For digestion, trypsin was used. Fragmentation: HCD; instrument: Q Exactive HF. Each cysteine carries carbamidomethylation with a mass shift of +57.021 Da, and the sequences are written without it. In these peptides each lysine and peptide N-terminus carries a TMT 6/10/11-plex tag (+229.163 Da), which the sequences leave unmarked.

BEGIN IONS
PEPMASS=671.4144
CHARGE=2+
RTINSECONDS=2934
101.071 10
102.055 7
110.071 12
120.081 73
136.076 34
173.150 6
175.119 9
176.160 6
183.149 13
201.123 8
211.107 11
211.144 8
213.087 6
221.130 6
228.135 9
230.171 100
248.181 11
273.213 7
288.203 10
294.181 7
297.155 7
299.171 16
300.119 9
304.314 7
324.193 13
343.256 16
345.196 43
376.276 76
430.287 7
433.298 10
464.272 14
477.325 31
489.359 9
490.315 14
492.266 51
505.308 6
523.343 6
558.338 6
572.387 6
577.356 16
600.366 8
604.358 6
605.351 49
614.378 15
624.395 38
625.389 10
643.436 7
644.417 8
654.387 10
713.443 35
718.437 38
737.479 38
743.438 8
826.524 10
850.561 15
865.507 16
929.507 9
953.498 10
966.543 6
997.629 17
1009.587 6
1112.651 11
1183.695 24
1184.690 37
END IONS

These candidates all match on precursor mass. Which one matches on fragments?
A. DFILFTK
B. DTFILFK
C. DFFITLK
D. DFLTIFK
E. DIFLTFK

Choice A, DFILFTK. Matched fragment ions of the b and y series: 12 for A, 5 for B, 7 for C, 9 for D and 9 for E.

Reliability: very strong
Matched peaks: 376.276: y1 +K, 477.325: y2 +T, 624.395: y3 +F, 737.479: y4 +L, 850.561: y5 +I, 997.629: y6 +F, 345.196: b1 +D, 492.266: b2 +F, 605.351: b3 +I, 718.437: b4 +L, 865.507: b5 +F, 966.543: b6 +T, 490.315: y6-H2O^2, 464.272: a2, 577.356: a3, 120.081: imm. F, 230.171: whole tag